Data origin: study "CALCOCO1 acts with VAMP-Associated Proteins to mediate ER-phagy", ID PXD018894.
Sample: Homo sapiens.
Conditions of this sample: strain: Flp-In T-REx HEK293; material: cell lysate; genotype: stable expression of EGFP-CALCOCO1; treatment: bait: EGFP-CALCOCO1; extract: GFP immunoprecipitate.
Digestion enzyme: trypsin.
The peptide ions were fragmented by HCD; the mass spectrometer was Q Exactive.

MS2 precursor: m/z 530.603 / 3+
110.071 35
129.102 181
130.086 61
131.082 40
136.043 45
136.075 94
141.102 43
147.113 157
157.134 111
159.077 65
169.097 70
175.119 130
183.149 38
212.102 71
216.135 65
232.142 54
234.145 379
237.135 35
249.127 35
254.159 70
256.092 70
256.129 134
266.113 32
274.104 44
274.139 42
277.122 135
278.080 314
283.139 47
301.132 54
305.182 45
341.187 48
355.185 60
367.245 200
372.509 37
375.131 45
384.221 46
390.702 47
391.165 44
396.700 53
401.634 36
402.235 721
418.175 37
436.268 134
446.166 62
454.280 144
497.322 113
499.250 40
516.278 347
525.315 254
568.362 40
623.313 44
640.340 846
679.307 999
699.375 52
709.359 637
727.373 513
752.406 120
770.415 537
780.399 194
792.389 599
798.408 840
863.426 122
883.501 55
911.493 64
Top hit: RPISADSAIM(+31.99)NPASK
Confidence: 90%
Elemental formula: C65H112N20O24S; Backbone bonds with an ion: 13 of 14; Source protein: Clathrin heavy chain 1 (CLTC, Q00610); Species: Homo sapiens
Labelled peaks: {"129.102": "y1-H2O", "130.086": "y1-NH3", "131.082": "int(SA-CO)", "141.102": "int(PA-CO)", "147.113": "y1", "159.077": "int(SA)", "169.097": "int(PA)", "175.119": "b3-H2O^2+", "212.102": "int(NP)", "216.135": "y2-H2O", "234.145": "y2", "237.135": "b2-NH3", "249.127": "int(IM(+31.99)-CO)", "254.159": "b2", "256.092": "int(SAD-H2O)", "256.129": "int(PAS)", "274.104": "int(SAD)", "277.122": "int(IM(+31.99))", "278.080": "int(M(+31.99)N)", "283.139": "int(NPA)", "305.182": "y3", "355.185": "b7-H2O^2+", "367.245": "b3", "375.131": "int(M(+31.99)NP)", "384.221": "y4-H2O", "390.702": "b8-H2O^2+", "391.165": "int(IM(+31.99)N)", "396.700": "y7^2+", "402.235": "y4", "436.268": "b4-H2O", "454.280": "b4", "497.322": "a5", "499.250": "y5-NH3", "516.278": "y5", "525.315": "b5", "623.313": "b6-NH3", "640.340": "b6", "679.307": "y6", "699.375": "a7", "709.359": "b7-H2O", "727.373": "b7", "770.415": "a8", "780.399": "b8-H2O", "792.389": "y7", "798.408": "b8", "863.426": "y8", "883.501": "a9", "911.493": "b9"}